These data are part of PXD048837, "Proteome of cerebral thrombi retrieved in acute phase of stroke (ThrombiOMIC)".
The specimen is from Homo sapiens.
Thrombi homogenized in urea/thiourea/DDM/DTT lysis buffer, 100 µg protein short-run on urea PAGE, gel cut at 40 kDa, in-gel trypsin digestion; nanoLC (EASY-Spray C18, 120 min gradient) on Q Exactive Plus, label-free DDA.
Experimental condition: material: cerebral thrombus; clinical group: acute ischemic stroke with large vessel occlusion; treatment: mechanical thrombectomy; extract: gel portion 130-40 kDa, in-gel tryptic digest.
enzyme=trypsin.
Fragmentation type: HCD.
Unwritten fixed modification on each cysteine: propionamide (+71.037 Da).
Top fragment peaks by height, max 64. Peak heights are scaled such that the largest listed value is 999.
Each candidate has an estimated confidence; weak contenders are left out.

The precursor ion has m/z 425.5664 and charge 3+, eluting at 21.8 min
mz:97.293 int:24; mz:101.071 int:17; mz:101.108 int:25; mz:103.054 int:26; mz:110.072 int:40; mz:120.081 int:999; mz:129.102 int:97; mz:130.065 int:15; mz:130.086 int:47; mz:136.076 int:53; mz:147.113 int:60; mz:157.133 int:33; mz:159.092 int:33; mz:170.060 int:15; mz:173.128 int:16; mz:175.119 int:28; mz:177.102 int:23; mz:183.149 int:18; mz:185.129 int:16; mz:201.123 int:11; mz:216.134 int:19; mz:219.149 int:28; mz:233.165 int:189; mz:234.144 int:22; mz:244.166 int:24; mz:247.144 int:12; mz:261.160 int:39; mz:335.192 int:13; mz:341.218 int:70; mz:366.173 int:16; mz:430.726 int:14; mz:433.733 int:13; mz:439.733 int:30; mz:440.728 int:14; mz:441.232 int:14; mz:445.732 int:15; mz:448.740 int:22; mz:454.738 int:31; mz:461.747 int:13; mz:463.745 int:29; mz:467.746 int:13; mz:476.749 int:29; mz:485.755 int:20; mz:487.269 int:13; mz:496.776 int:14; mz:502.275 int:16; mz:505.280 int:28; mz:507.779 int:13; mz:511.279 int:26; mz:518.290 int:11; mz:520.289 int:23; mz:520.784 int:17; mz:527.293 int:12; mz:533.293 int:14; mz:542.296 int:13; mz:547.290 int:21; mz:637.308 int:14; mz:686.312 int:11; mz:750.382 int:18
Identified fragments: 147.113: y1; 216.134: y4²⁺; 487.269: y9²⁺; 201.123: b2; 129.102: y1-H2O; 130.086: y1-NH3; 173.128: a2; 101.108: immonium K
Best candidate: TVTVNTIDLGNK
Assignment confidence: likely, 65%
Competing matches: something unlisted [long shot, 35%]